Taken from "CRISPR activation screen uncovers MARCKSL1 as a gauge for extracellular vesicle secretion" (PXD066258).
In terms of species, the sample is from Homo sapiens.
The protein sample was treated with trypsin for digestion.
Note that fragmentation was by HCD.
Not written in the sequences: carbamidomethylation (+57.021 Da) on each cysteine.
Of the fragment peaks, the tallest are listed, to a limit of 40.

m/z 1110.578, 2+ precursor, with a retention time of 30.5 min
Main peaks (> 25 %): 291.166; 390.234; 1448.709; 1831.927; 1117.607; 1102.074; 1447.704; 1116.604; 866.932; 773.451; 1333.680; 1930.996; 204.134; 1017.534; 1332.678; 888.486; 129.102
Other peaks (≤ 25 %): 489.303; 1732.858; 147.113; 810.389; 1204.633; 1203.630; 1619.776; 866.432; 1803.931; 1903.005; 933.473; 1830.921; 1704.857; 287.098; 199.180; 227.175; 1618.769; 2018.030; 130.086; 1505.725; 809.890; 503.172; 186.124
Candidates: unidentified
Measured neutral mass: 2219.141 Da